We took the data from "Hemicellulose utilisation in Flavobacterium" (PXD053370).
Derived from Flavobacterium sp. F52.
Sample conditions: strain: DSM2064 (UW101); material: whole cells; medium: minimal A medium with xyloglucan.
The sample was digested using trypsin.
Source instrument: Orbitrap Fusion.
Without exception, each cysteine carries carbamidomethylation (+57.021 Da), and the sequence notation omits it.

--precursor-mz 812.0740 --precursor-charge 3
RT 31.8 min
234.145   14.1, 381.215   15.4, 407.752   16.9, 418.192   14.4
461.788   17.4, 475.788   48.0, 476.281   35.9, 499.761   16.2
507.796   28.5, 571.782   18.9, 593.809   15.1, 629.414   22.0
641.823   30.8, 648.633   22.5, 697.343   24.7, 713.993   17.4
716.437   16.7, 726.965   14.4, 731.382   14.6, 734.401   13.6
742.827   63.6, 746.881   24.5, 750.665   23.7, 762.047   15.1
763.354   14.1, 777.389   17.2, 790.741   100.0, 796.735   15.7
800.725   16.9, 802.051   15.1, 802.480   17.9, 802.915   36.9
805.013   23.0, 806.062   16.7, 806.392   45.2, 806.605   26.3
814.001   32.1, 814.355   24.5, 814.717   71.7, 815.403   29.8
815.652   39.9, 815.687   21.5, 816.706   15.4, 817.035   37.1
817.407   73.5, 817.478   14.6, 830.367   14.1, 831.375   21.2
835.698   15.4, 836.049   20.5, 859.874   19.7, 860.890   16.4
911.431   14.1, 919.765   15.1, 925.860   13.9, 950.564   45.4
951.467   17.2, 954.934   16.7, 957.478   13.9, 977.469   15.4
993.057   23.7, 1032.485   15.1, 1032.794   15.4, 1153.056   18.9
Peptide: RVILFSPHPDDDVISM[Oxidation]GGTFSK (90%)
Precursor mass error: +0.1 ppm | Share of listed intensity explained: 30% | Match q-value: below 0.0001 | Measured neutral mass: 2433.200 Da | Order not shown by the fragments: R1-F5, P7-H8, P9-I14, S15-T19, S21-K22
Fragment assignments:
ion	m/z
y2	234.145
y3	381.215
b8²⁺	475.788
b5	629.414
b6	716.437
y14²⁺	742.827
precursor-CH4SO³⁺	790.741
b14²⁺	802.915
precursor-H2O³⁺	806.062
precursor-NH3³⁺	806.392
y8	830.367
y16²⁺	859.874
b16-NH3²⁺	911.431
b8	950.564